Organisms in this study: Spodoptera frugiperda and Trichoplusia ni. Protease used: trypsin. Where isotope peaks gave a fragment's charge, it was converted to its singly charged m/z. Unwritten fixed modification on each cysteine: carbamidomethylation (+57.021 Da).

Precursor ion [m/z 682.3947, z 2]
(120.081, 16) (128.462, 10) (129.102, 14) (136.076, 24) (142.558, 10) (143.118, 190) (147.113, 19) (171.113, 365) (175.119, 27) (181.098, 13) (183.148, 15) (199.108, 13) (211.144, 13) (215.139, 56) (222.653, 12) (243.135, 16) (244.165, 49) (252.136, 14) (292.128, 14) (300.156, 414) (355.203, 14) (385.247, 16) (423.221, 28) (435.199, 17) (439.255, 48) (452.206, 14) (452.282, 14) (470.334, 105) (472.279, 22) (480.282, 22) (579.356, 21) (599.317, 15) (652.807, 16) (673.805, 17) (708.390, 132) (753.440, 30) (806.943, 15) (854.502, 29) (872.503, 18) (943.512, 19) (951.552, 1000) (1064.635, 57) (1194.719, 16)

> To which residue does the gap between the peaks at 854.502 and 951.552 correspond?
The residue matching the gap of 97.050 is proline (P), residue mass 97.053.

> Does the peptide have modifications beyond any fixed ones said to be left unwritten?
Modifications to report: none.

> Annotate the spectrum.
* 129.102 = y(1)-H2O
* 143.118 = a(2)
* 147.113 = y(1)
* 171.113 = b(2)
* 181.098 = int. PT-H2O
* 183.148 = int. IP-CO
* 199.108 = int. PT
* 211.144 = int. IP
* 215.139 = int. EI-CO
* 243.135 = int. EI
* 244.165 = y(2)
* 300.156 = b(3)
* 439.255 = int. VEIP
* 472.279 = y(4)
* 480.282 = int. PTAPI
* 854.502 = y(8)
* 951.552 = y(9)
* 1064.635 = y(10)

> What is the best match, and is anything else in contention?
1. AVEIPTAPIVEPK	confident, 99%